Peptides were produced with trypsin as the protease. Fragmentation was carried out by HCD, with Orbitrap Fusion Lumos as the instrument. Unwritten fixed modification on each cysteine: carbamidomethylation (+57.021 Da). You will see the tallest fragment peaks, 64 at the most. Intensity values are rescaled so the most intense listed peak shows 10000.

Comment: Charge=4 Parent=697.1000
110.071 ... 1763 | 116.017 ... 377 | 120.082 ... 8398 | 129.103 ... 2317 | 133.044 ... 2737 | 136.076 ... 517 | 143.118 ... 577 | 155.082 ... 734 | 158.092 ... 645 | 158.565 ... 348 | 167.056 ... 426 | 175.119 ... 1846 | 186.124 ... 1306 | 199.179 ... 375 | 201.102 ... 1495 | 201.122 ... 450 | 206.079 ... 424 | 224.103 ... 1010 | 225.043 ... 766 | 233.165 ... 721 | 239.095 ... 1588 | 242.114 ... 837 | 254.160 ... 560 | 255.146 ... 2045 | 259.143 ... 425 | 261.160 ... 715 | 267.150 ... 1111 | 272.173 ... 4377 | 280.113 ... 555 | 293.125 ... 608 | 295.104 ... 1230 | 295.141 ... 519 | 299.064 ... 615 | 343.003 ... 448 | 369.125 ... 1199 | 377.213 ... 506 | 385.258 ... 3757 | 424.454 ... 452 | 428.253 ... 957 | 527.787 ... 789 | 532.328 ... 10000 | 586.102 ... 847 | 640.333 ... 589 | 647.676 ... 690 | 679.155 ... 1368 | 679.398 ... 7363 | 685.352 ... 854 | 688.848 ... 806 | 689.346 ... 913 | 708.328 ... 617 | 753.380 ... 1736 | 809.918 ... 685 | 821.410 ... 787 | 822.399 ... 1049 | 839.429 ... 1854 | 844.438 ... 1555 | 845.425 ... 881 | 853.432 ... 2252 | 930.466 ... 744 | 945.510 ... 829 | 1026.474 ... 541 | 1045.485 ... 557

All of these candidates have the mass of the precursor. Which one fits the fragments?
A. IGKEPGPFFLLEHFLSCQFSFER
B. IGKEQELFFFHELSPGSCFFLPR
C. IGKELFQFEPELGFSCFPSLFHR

Best fit: B
b and y ions with a match: 2 for A, 14 for B and 2 for C.

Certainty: confident
What each peak is: y1 at 175.119, y2 at 272.173, y3 at 385.258, y4 at 532.328, y5 at 679.398, y6 at 839.429, b4 at 428.253, b6 at 685.352, b8 at 945.510, b11^2 at 688.848, b12^2 at 753.380, b13^2 at 809.918, b14^2 at 853.432, b16^2 at 930.466, y1-17 at 158.092, y2-18 at 254.160, y2-17 at 255.146, y6-17 at 822.399, b14-18^2 at 844.438, b18-17^2 at 1045.485, a2 at 143.118, int(PG) at 155.082, int(GK) at 186.124, int(SPG-18) at 224.103, int(LF-28) at 233.165, int(SPG) at 242.114, int(LF) at 261.160, immonium H at 110.071, immonium F at 120.082, immonium C(cam) at 133.044, b11^2+i at 689.346